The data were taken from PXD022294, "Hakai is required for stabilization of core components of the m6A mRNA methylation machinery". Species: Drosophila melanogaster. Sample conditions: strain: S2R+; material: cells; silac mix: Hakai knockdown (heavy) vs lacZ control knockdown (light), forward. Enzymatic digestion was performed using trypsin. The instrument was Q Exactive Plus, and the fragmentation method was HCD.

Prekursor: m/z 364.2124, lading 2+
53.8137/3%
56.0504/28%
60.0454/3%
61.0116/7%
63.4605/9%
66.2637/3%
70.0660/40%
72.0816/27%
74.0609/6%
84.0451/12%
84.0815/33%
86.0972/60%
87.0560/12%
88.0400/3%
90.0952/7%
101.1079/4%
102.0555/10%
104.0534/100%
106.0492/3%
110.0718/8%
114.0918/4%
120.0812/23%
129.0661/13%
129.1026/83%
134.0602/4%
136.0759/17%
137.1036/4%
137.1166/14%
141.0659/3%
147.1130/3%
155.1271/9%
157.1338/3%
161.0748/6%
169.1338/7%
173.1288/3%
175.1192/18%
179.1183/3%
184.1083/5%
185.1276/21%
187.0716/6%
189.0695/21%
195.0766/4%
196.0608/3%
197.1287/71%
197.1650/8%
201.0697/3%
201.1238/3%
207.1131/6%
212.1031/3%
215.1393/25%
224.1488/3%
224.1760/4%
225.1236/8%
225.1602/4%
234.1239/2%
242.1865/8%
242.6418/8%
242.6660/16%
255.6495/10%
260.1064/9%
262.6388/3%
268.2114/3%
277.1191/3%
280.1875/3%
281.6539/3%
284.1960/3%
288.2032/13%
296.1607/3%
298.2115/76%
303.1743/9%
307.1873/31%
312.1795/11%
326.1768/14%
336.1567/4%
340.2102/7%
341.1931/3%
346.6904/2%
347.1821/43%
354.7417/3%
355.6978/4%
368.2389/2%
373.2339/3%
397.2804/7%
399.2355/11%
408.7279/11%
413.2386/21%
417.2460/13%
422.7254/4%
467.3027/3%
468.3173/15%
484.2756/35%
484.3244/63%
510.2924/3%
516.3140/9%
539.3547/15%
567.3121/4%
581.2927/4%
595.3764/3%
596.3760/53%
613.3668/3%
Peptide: MGAAVLR[+10.0083] [99%]
Modified residues: a heavy SILAC label on R7
Bond coverage: 6 of 6
Protein: Phosphoenolpyruvate carboxykinase [GTP] (Pepck1, P20007)
Protein positions: 202-208
Organism: Drosophila melanogaster
Measured neutral mass: 726.410 Da
Order not shown by the fragments: none
Explained peaks: y1 = 185.13 | y2 = 298.21 | y3 = 397.28 | y4 = 468.32 | y5 = 539.35 | y6 = 596.38 | b2 = 189.07 | b3 = 260.11 | a2 = 161.07 | precursor-17(2+) = 355.70 | internal-AVL = 284.20 | imm. V = 72.08 | imm. L/I = 86.10 | imm. M = 104.05